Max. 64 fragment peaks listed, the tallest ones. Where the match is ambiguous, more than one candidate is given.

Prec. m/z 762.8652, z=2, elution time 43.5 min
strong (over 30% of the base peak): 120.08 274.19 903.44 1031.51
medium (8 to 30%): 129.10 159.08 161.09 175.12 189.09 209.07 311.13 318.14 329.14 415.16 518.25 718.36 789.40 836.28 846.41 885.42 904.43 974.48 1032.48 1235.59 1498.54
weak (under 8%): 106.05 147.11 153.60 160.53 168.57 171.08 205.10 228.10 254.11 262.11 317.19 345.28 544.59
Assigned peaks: 175.12 [y1 +R] | 274.19 [y2 +V] | 518.25 [y4 +ED] | 718.36 [y6 +TV] | 789.40 [y7 +A] | 846.41 [y8 +G] | 903.44 [y9 +G] | 974.48 [y10 +A] | 1031.51 [y11 +G] | 1235.59 [y13 +GF] | 189.09 [b2 +TS] | 885.42 [y9-H2O] | 171.08 [b2-H2O] | 329.14 [b4-H2O] | 161.09 [a2] | 159.08 [int(TG)] | 205.10 [int(GF)] | 262.11 [int(GFG)] | 120.08 [immonium F]
Best match: TSTGFGAGGATVEDVR (0.99)
PTMs: none
Formula: C63H101N19O25
Calculated monoisotopic mass: 1523.7216 Da
Cleavages seen: 11 of 15
Precursor neutral mass: 1523.716 Da
Residues whose order the peaks leave open: T1-S2, G4-F5, T11-V12, E13-D14

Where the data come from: Organism(s): Nitrospira moscoviensis. Digestion enzyme: trypsin. The measurements were made on Q Exactive.